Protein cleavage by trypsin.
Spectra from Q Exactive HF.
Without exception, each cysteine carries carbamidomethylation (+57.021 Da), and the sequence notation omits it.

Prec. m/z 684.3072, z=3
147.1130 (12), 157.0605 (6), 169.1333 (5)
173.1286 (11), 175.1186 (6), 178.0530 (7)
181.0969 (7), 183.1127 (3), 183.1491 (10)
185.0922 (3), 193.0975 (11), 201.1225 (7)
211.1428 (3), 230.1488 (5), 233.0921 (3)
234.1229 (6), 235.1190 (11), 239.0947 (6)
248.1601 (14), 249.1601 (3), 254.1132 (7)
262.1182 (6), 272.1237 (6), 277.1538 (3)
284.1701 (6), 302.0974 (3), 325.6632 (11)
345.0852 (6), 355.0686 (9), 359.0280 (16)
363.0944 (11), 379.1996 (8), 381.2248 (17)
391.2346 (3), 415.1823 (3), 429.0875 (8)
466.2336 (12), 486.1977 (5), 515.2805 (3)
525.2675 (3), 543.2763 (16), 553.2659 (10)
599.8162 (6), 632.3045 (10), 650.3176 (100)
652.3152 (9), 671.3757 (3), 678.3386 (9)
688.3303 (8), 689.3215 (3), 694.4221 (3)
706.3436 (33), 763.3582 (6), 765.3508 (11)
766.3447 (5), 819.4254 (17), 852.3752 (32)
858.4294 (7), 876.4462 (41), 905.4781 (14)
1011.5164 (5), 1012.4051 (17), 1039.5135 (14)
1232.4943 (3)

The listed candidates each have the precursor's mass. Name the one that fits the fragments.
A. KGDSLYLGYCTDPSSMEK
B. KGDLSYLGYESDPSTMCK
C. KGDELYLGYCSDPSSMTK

C: KGDELYLGYCSDPSSMTK. For the b and y ions, the match counts are 1 for A, 1 for B and 16 for C.

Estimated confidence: high
Identified fragments:
  147.1130 y1
  248.1601 y2
  379.1996 y3
  466.2336 y4
  553.2659 y5
  650.3176 y6
  325.6632 y6²⁺
  765.3508 y7
  852.3752 y8
  1012.4051 y9
  1232.4943 y11
  543.2763 b5
  706.3436 b6
  819.4254 b7
  876.4462 b8
  1039.5135 b9
  230.1488 y2-H2O
  181.0969 y3-H2O²⁺
  632.3045 y6-H2O
  525.2675 b5-H2O
  688.3303 b6-H2O
  689.3215 b6-NH3
  858.4294 b8-H2O
  515.2805 a5
  1011.5164 a9
  185.0922 int. PS
  249.1601 int. LY-CO
  254.1132 int. PSS-H2O
  272.1237 int. PSS
  277.1538 int. LY
  302.0974 int. GDE
  345.0852 int. CSD-H2O
  363.0944 int. CSD
  415.1823 int. GDEL